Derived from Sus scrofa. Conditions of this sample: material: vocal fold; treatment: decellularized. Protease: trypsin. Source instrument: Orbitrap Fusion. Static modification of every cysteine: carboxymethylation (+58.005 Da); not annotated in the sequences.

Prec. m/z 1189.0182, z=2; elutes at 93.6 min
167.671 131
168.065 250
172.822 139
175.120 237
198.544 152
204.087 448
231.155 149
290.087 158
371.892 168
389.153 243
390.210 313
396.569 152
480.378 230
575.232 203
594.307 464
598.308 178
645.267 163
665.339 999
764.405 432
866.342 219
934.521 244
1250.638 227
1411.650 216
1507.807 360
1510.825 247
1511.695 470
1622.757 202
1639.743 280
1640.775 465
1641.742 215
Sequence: AGMEWYQTCSNNGLVAGFQSR, secure
Modifications: only the fixed ones | Error: -1.9 ppm | Bonds covered: 10 of 20 | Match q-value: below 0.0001 | Observed mass: 2376.022 Da | Order taken from the database: A1-E4, T8-N12, G13-L14, G17-F18, Q19-S20
Peak assignments:
* 175.120 = y_1
* 390.210 = y_3
* 594.307 = y_5
* 665.339 = y_6
* 764.405 = y_7
* 934.521 = y_9
* 1511.695 = y_14
* 1639.743 = y_15
* 389.153 = b_4
* 575.232 = b_5
* 866.342 = b_7